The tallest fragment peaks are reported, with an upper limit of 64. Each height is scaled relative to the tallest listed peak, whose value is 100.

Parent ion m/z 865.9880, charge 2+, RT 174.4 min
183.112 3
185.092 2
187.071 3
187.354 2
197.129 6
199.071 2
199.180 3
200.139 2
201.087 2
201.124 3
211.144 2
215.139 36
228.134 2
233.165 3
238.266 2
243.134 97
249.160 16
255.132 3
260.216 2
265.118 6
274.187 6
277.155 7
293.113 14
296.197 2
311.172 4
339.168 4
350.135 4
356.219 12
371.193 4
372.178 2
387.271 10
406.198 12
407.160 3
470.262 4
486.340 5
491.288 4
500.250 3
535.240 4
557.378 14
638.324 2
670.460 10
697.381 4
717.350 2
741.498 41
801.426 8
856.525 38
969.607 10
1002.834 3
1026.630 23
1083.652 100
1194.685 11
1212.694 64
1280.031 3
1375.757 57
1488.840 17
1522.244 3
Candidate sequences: {"IEIYEGGIDALAVIVR": 0.99}
Chemical formula: C79H131N19O24; Monoisotopic mass: 1729.9614 Da; Precursor mass error: +0.0 ppm; Intensity explained: 88%; Backbone bonds with an ion: 13 of 15; Observed mass: 1729.961 Da
Assigned peaks: 187.07 internal EG | 215.14 a_2 | 228.13 internal GGI | 243.13 b_2 | 249.16 internal IY-CO | 265.12 internal YE-CO | 274.19 y_2 | 277.16 internal IY | 293.11 internal YE | 350.14 internal YEG | 356.22 b_3 | 371.19 internal DALA | 387.27 y_3 | 406.20 internal EIY | 486.34 y_4 | 535.24 internal EIYE | 557.38 y_5 | 670.46 y_6 | 741.50 y_7 | 856.53 y_8 | 969.61 y_9 | 1026.63 y_10 | 1083.65 y_11 | 1194.69 y_12-H2O | 1212.69 y_12 | 1375.76 y_13 | 1488.84 y_14

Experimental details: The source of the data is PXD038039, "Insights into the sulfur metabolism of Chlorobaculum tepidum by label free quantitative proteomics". Organism: Chlorobaculum tepidum TLS. The sample: material: whole cell lysate; time: 40 hours post incubation. Cleaved with trypsin. Peptide fragmentation: HCD.